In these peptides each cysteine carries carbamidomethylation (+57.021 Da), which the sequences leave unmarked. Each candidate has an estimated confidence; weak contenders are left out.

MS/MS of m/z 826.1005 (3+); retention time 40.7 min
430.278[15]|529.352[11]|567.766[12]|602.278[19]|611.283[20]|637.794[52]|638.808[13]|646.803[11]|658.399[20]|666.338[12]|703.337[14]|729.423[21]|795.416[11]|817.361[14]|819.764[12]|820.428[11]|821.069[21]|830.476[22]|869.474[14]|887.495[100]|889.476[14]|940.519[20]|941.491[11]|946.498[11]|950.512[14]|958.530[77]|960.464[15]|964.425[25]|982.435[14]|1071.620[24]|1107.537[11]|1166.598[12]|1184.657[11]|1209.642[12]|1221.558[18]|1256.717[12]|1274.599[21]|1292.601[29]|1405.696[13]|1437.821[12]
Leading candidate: MGGAESGNLFLGSALLAGTAEVGVVR
Estimated probability: 90%
Mods: none; Elemental formula: C107H178N30O35S; Calculated mass: 2475.2792 Da; Precursor error: +0.2 ppm; Matched intensity: 58%; Bonds covered: 12 of 25; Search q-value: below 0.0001; Source protein: Lipoprotein (MXAN_2722, Q1D8T4); Organism: Myxococcus xanthus; Residues the ladder does not order: M1-L9, L11-S13, G23-R26
Peak identities: 887.50 y9, 958.53 y10, 1292.60 b14, 964.43 b10, 1071.62 y11, 830.48 y8, 1274.60 b14-H2O, 729.42 y7, 658.40 y6, 940.52 y10-H2O, 1221.56 b13, 430.28 y4, 817.36 b9, 869.47 y9-H2O, 1405.70 b15, 941.49 y10-NH3, 529.35 y5, 820.43 precursor-NH3+++

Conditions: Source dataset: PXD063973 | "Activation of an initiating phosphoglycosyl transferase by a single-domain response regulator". Sampled organism(s): Myxococcus xanthus DK 1622. The sample: strain: DK1622 background; material: cells. Proteins were proteolysed with trypsin. Setup: Orbitrap Exploris 480, HCD.